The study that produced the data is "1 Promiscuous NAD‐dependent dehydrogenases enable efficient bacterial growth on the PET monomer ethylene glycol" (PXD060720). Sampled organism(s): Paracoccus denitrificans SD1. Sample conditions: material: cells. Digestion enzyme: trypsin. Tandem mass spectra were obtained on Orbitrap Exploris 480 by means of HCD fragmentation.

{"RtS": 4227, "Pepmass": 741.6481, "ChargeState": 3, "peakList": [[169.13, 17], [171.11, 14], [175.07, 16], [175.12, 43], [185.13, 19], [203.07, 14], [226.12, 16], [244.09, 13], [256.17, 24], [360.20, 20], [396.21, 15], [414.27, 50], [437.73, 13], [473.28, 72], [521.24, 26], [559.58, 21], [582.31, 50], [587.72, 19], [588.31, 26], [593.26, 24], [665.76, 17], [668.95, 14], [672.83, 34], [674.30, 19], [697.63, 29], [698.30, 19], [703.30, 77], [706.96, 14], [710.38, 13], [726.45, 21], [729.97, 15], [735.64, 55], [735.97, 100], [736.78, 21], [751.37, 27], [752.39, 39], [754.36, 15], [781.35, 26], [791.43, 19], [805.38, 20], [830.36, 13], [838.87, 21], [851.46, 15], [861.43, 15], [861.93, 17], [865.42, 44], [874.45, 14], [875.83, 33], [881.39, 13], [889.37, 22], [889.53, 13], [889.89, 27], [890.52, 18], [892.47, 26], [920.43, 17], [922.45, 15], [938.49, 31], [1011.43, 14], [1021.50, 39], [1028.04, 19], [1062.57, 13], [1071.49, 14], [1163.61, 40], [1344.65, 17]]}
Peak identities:
- a(2), 175.07
- y(1), 175.12
- b(2), 203.07
- y(4), 360.20
- y(5), 473.28
- y(6), 588.31
- y(19)³⁺, 674.30
- y(20)³⁺, 703.30
- prec-H2O³⁺, 735.64
- prec-NH3³⁺, 735.97
- y(7), 751.37
- y(16)-NH3²⁺, 830.36
- y(16)²⁺, 838.87
- y(8), 865.42
- y(10), 1021.50
Possible identities:
#1 DSNETDNAFGIGVNYDLGGAR with a potassium ion in place of a proton (+37.956 Da); the site is not settled (confidence 0.40)
#2 other (confidence 0.60)